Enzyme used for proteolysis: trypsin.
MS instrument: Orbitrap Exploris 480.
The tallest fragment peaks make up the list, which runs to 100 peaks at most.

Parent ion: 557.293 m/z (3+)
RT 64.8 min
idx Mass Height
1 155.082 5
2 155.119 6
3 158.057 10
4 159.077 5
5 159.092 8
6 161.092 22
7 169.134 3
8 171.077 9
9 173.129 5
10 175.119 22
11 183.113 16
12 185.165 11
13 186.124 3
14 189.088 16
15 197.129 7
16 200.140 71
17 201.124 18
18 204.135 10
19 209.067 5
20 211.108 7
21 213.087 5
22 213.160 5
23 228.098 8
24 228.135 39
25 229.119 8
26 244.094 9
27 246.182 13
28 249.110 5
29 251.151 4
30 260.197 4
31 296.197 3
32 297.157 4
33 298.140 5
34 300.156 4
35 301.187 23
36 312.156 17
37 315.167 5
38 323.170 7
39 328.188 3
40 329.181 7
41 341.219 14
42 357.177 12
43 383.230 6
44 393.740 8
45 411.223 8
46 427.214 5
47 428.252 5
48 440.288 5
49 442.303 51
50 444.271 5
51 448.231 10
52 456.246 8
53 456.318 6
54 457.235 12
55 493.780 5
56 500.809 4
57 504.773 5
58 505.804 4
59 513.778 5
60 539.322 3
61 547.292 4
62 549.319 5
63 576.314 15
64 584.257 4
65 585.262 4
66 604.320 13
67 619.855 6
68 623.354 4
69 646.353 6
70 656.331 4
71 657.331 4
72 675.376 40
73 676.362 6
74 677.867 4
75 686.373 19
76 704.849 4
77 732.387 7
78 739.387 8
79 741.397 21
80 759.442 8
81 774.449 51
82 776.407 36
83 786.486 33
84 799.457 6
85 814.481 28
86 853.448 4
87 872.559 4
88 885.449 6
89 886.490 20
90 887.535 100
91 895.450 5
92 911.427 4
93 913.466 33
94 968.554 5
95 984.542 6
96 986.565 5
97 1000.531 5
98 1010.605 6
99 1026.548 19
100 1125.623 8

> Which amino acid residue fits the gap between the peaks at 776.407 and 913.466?
A gap of 137.059 fits histidine (H), residue mass 137.059.

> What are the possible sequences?
STGADLVIHTAGPFQR
Conf.: 99%

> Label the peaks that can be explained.
- 161.092: a2
- 171.077: b2-18
- 175.119: y1
- 189.088: b2
- 228.098: b3-18
- 244.094: internal GAD
- 300.156: internal ADL
- 328.188: internal DLV
- 357.177: internal GADL
- 448.231: y8-18(2+)
- 457.235: y8(2+)
- 504.773: y9-18(2+)
- 513.778: y9(2+)
- 604.320: y5
- 619.855: y11(2+)
- 732.387: y14-18(2+)
- 741.397: y14(2+)
- 776.407: y7
- 895.450: y8-18
- 913.466: y8
- 1026.548: y9
- 1125.623: y10

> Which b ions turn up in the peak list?
b2.

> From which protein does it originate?
Saccharopine dehydrogenase NADP binding domain-containing protein (CHLRE_16g666050v5, A8JF72), residues 113 to 128.

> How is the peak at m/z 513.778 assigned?
The annotation at m/z 513.778 is y9(2+), which stands for the last 9 residues (IHTAGPFQR), charge 2+.

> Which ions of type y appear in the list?
y1, y5, y7, y8, y9, y10, y11 and y14.